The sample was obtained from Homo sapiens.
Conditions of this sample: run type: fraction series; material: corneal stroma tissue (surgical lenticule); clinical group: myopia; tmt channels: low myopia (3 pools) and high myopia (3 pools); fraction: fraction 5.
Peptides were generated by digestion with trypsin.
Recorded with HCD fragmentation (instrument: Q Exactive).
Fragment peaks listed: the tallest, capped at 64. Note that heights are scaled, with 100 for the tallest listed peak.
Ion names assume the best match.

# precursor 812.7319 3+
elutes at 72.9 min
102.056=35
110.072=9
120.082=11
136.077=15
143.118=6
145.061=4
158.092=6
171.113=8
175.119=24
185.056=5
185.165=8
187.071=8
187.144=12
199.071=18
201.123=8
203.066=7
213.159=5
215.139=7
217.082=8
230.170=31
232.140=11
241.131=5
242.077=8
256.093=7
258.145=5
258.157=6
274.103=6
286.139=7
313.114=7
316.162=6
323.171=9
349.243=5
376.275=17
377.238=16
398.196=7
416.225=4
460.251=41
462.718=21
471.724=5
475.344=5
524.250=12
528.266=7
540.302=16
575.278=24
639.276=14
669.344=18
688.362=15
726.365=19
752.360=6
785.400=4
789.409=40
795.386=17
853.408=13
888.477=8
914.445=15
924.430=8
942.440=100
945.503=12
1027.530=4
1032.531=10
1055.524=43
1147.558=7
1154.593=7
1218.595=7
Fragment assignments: 175.119: y1 +R, 524.250: y4 +TTM(+15.99), 639.276: y5 +D, 752.360: y6 +I, 853.408: y7 +T, 377.238: b1 +(+229.16)-F, 540.302: b2 +Y, 669.344: b3 +E, 726.365: b4 +G, 942.440: b6 +SE, 1055.524: b7 +L, 1154.593: b8 +V, 158.092: y1-NH3, 258.157: y2-CH4SO, 460.251: y4-CH4SO, 575.278: y5-CH4SO, 688.362: y6-CH4SO, 789.409: y7-CH4SO, 888.477: y8-CH4SO, 945.503: y9-CH4SO, 1032.531: y10-CH4SO, 1147.558: y11-CH4SO, 795.386: b5-H2O, 924.430: b6-H2O, 349.243: a1, 914.445: a6, 1027.530: a7, 1218.595: prec^2, 143.118: int VA-CO, 145.061: int GS, 171.113: int VA, 185.056: int DS-H2O, 185.165: int LV-CO, 187.071: int EG, 187.144: int TI-CO, 199.071: int SE-H2O, 201.123: int VT, 203.066: int DS, 213.159: int LV, 215.139: int TI, 217.082: int SE, 256.093: int EGS-H2O, 258.145: int GVT, 274.103: int EGS, 286.139: int VAD, 102.056: imm(E), 120.082: imm(F), 136.077: imm(Y), 230.170: tag ion
Likeliest peptide: (+229.16)-FYEGSELVADSGVTIDTTM(+15.99)R
Posterior probability: 0.99
Molecular formula: C102[13C]4H167N24[15N]O38S | Matched intensity: 86% | Species: Homo sapiens | Order not shown by the fragments: S5-E6, A9-V13, T17-M19